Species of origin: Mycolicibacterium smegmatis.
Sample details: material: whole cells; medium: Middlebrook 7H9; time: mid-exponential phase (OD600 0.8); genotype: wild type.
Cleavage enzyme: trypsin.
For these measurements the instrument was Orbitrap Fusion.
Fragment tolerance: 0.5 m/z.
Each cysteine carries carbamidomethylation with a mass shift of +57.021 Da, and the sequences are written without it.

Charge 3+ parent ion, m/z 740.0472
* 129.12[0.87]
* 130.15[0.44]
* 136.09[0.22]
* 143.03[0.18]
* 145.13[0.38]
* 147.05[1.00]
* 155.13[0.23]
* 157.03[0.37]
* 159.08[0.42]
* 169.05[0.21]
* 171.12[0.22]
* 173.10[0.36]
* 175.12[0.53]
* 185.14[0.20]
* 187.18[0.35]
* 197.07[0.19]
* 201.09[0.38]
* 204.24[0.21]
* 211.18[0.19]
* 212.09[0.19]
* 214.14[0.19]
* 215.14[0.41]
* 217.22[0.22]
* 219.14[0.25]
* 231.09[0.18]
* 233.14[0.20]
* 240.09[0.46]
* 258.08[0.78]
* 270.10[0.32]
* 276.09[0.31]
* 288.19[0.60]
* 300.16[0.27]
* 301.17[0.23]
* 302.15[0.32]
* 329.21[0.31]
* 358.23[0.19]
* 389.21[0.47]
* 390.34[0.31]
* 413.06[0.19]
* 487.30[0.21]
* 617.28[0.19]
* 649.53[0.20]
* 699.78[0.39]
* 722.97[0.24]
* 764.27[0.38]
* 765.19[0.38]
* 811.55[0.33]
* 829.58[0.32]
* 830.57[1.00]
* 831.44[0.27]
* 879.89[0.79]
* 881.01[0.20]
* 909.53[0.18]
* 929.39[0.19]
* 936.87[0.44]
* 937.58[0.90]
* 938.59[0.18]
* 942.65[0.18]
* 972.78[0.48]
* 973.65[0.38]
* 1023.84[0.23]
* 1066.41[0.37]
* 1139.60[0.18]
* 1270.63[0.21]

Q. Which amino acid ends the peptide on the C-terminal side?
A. Lysine, K.

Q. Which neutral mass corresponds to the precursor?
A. 2217.120 Da, found by subtracting 1.00728 from the m/z and multiplying the difference by 3.

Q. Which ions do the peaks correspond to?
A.
- y1, 147.05
- y1-18, 129.12
- b3-18 or y2-18, 258.08
- b2, 175.12
- y3, 389.21
- y16^2, 936.87
- y12^2, 699.78
- y13^2, 764.27
- y19^2, 1066.41
- b2-18, 157.03
- y14^2, 829.58
- y2 or b3, 276.09
- y4-17, 487.30
- y5, 617.28

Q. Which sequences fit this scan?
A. SSTADVMETLARPLELDLEK (confidence 99%)

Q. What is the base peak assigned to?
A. m/z 147.05 is due to y1, that is, the last residue (K), charge 1+.

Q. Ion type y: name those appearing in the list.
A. y1, y3, y5, y12, y13, y14, y16 and y19.

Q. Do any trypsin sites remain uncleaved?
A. None were missed.

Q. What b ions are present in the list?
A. b2.